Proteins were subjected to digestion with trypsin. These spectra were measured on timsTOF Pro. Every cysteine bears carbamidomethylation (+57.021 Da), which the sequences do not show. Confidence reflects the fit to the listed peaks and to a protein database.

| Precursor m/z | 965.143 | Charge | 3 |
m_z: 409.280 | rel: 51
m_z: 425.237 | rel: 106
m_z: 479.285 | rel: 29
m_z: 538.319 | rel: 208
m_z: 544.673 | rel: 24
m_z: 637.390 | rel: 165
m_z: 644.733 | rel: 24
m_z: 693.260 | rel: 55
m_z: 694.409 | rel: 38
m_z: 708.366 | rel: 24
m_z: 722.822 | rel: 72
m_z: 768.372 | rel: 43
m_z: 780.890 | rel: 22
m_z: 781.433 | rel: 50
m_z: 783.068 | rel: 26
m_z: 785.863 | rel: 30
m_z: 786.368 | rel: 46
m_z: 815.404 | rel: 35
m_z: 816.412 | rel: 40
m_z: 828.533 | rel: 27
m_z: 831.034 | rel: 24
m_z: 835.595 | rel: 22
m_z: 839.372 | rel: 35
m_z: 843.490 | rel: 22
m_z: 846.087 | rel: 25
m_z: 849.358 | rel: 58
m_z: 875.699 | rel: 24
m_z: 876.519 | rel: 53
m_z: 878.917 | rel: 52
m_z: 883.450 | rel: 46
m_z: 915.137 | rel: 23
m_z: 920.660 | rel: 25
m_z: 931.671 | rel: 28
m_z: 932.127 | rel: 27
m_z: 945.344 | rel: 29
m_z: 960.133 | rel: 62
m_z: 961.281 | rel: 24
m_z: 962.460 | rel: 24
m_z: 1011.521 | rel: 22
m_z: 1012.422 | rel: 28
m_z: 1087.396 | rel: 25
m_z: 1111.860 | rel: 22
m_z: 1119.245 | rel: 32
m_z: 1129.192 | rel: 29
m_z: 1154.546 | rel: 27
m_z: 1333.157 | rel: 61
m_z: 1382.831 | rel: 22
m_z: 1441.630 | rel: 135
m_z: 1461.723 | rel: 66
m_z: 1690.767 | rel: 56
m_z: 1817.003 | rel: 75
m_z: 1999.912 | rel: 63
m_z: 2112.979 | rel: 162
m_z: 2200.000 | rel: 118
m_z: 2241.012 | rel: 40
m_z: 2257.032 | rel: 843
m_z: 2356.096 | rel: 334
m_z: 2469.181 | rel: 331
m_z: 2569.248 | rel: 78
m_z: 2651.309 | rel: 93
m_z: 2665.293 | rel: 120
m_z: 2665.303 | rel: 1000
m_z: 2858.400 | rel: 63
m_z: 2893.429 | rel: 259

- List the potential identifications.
  DLPVLVGSLQDWKPGLYYGVDDQCR
Estimated probability: 0.98
Runners-up: n/a

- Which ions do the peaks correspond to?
  409.280  int PVLV
425.237  b4+
538.319  b5+
637.390  b6+
693.260  y5+
694.409  b7+
781.433  b8+
785.863  y13++
786.368  y13++ isotope
849.358  y7+
876.519  b9-H2O+
878.917  y14++
1012.422  y8+
1333.157  y23++
1999.912  y16+
2112.979  y17+
2200.000  y18+
2257.032  y19+
2356.096  y20+
2469.181  y21+
2665.303  y23+
2893.429  precursor+